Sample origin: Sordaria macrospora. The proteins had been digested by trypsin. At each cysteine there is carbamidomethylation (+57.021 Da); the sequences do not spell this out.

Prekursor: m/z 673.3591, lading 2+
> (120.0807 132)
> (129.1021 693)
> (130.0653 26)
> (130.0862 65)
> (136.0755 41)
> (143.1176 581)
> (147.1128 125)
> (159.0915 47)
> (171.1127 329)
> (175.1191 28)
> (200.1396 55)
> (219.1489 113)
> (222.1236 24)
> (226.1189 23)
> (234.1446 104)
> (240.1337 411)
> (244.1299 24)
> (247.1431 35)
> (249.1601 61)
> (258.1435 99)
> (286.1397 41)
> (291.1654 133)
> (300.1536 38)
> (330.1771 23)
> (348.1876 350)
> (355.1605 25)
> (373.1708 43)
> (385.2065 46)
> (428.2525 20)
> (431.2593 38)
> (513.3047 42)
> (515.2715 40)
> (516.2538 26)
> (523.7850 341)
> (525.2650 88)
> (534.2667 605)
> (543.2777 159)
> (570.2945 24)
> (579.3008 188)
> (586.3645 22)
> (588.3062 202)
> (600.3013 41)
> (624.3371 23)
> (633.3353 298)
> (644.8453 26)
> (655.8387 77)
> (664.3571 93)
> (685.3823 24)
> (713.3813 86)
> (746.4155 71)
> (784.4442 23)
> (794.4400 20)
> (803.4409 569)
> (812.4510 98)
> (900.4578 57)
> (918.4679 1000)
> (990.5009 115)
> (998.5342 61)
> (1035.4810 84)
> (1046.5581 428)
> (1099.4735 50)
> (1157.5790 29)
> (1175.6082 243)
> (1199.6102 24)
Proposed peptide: GIEKDGLVWGGSK, confident, 99%
Mods: none | Elemental formula: C60H96N16O19 | Error: -0.1 ppm | Explained intensity: 88% | Protein: Elongation factor 1-beta (SMACR_07431, A0A8S8ZQ80) | Protein's organism: Sordaria macrospora | Stretches of unproven order: none
Marked peaks:
> (120.0807 132) "unassigned"
> (129.1021 693) "y1-H2O+"
> (130.0653 26) "unassigned"
> (130.0862 65) "y1-NH3+"
> (136.0755 41) "unassigned"
> (143.1176 581) "a2+"
> (147.1128 125) "y1+"
> (159.0915 47) "imm. W"
> (171.1127 329) "b2+"
> (175.1191 28) "unassigned"
> (200.1396 55) "unassigned"
> (219.1489 113) "unassigned"
> (222.1236 24) "unassigned"
> (226.1189 23) "unassigned"
> (234.1446 104) "y2+"
> (240.1337 411) "internal EK-H2O"
> (244.1299 24) "internal KD"
> (247.1431 35) "unassigned"
> (249.1601 61) "unassigned"
> (258.1435 99) "internal EK"
> (286.1397 41) "internal DGL"
> (291.1654 133) "y3+"
> (300.1536 38) "b3+"
> (330.1771 23) "y4-H2O+"
> (348.1876 350) "y4+"
> (355.1605 25) "internal EKD-H2O"
> (373.1708 43) "internal EKD"
> (385.2065 46) "internal DGLV"
> (428.2525 20) "b4+"
> (431.2593 38) "unassigned"
> (513.3047 42) "unassigned"
> (515.2715 40) "y10-NH3++"
> (516.2538 26) "y5-H2O+"
> (523.7850 341) "y10++"
> (525.2650 88) "b5-H2O+"
> (534.2667 605) "y5+"
> (543.2777 159) "b5+"
> (570.2945 24) "unassigned"
> (579.3008 188) "y11-H2O++"
> (586.3645 22) "unassigned"
> (588.3062 202) "y11++"
> (600.3013 41) "b6+"
> (624.3371 23) "unassigned"
> (633.3353 298) "y6+"
> (644.8453 26) "y12++"
> (655.8387 77) "unassigned"
> (664.3571 93) "precursor-H2O++"
> (685.3823 24) "unassigned"
> (713.3813 86) "b7+"
> (746.4155 71) "y7+"
> (784.4442 23) "unassigned"
> (794.4400 20) "b8-H2O+"
> (803.4409 569) "y8+"
> (812.4510 98) "b8+"
> (900.4578 57) "y9-H2O+"
> (918.4679 1000) "y9+"
> (990.5009 115) "unassigned"
> (998.5342 61) "b9+"
> (1035.4810 84) "unassigned"
> (1046.5581 428) "y10+"
> (1099.4735 50) "unassigned"
> (1157.5790 29) "unassigned"
> (1175.6082 243) "y11+"
> (1199.6102 24) "b12+"